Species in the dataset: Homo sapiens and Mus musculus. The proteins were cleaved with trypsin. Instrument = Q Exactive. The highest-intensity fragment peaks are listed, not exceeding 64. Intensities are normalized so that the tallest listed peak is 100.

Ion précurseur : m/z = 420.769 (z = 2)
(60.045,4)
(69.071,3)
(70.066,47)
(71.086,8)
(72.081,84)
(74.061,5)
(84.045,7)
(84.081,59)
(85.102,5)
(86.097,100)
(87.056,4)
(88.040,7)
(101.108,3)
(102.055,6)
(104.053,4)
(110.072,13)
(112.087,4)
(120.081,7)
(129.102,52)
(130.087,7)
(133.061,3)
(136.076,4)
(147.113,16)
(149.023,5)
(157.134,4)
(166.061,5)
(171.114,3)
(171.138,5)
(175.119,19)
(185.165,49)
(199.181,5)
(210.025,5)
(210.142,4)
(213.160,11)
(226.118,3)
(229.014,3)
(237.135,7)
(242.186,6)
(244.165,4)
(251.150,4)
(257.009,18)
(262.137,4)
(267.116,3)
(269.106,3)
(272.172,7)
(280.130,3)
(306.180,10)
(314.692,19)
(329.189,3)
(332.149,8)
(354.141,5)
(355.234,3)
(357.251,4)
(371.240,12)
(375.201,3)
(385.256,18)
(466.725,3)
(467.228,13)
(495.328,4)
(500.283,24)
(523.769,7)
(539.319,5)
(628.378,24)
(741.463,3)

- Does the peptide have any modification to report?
  No.

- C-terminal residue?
  Arginine, R.

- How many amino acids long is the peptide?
  Length: 7 residues.

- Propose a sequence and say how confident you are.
  VLKDLPR (high)

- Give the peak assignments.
  175.119 [y1] | 272.172 [y2] | 385.256 [y3] | 500.283 [y4] | 628.378 [y5] | 314.692 [y5^2] | 741.463 [y6] | 213.160 [b2] | 306.180 [y5-NH3^2] | 185.165 [a2] | 242.186 [int(LK)] | 70.066 [Imm-P] | 72.081 [Imm-V] | 84.081 [Imm-K-NH3] | 86.097 [Imm-L/I] | 88.040 [Imm-D] | 101.108 [Imm-K] | 112.087 [Imm-R-NH3]

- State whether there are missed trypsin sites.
  Missed cleavage count: 1; located after K3.

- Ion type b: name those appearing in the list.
  b2.

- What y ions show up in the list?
  y1, y2, y3, y4, y5 and y6.